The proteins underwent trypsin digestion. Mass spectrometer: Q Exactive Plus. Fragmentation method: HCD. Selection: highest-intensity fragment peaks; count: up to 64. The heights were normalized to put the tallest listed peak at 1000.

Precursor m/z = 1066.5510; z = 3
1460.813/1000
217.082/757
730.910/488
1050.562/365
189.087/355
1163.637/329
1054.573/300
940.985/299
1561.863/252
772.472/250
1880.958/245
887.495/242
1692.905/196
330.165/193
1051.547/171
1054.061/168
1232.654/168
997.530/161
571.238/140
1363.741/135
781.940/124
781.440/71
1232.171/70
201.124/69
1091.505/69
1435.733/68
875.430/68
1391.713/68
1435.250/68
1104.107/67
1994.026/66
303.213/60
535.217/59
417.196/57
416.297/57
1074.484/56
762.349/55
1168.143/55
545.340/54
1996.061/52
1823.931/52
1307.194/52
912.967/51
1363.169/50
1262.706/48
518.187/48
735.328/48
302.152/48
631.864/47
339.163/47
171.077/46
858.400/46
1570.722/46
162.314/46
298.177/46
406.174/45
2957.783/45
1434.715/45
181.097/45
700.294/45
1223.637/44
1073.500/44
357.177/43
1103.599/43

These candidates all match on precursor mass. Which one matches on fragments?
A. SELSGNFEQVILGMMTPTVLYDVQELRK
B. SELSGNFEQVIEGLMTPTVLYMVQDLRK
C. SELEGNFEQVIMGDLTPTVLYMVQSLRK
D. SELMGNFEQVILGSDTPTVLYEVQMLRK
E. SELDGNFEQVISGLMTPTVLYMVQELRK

Candidate A: SELSGNFEQVILGMMTPTVLYDVQELRK.

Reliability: 99%
Peak identities: 1460.813 is y12; 217.082 is b2; 730.910 is y12^2+; 1050.562 is y8; 189.087 is a2; 1163.637 is y9; 940.985 is y16^2+; 1561.863 is y13; 772.472 is y6; 1880.958 is y16; 887.495 is y7; 1692.905 is y14; 330.165 is b3; 1054.061 is y18^2+; 997.530 is y17^2+; 571.238 is b6-NH3; 1363.741 is y11; 781.940 is y13^2+ isotope; 781.440 is y13^2+; 1232.171 is y21^2+; 201.124 is internal LS; 1091.505 is b10; 1104.107 is y19^2+ isotope; 1994.026 is y17; 303.213 is y2; 417.196 is b4; 416.297 is y3; 1074.484 is b10-NH3; 545.340 is y4; 1823.931 is y15; 1262.706 is y10; 735.328 is b7; 302.152 is internal LGM; 631.864 is y10^2+; 339.163 is internal EQV-H2O; 298.177 is internal PTV; 406.174 is internal SGNF; 1434.715 is y25^2+; 1223.637 is y21-NH3^2+; 1073.500 is b10-H2O; 357.177 is internal EQV; 1103.599 is y19^2+